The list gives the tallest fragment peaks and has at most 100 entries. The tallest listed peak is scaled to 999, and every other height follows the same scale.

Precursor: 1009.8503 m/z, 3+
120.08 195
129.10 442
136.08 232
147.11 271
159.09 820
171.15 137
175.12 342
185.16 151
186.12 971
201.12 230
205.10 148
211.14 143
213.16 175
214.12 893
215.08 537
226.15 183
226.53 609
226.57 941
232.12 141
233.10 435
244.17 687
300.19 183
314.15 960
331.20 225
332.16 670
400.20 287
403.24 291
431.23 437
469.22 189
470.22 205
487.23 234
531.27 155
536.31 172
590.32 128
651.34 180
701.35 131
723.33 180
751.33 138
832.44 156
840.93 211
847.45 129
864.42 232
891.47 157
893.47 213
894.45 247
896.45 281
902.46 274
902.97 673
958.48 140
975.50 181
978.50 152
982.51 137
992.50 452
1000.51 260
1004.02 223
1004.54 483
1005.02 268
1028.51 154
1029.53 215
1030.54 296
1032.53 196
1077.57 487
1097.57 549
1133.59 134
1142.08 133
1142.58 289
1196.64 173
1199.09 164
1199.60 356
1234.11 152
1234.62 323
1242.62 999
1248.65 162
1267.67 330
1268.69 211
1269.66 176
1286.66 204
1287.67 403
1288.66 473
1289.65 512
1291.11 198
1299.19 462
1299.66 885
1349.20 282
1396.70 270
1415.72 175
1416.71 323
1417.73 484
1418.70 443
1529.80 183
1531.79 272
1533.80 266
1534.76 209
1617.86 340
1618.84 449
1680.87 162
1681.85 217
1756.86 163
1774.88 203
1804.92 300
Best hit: MTVVISNEFGGVIFHEAVGHALEASSVAR - 0.99
Error: +0.2 ppm | Intensity explained: 37% | Bond coverage: 19 of 28 | Species: Fervidobacterium pennivorans | Order not shown by the fragments: M1-T2, G11-V12, G19-A21, L22-E23, A24-A28
Matched peaks: 1242.62 is y24++ | 314.15 is b3-H2O | 214.12 is internal-GGV | 332.16 is b3 | 1097.57 is y11 | 215.08 is b2-H2O | 1289.65 is b25-H2O++ | 1077.57 is y21++ | 1418.70 is b28-NH3++ | 431.23 is b4 | 233.10 is b2 | 1199.60 is y23++ isotope | 175.12 is y1 | 1267.67 is y13 | 1234.62 is b12 | 403.24 is a4 | 1142.58 is y22++ isotope | 1396.70 is y14 | 1533.80 is y15 | 1004.02 is y20++ | 840.93 is y16++ | 120.08 is imm. F | 300.19 is internal-TVV | 975.50 is y19++ | 1196.64 is y12 | 1199.09 is y23++ | 1680.87 is y16 | 832.44 is y8 | 1234.11 is y24-NH3++ | 205.10 is a2 | 1133.59 is y22-NH3++ | 1142.08 is y22++ | 701.35 is y7-H2O | 590.32 is y6

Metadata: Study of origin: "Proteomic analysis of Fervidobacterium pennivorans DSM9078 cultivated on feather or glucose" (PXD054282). In terms of species, the sample is from Fervidobacterium pennivorans DSM 9078. The sample: strain: DSM 9078; genome: CP003260. The peptides result from digestion with trypsin. Mass spectrometer used: Orbitrap Exploris 480.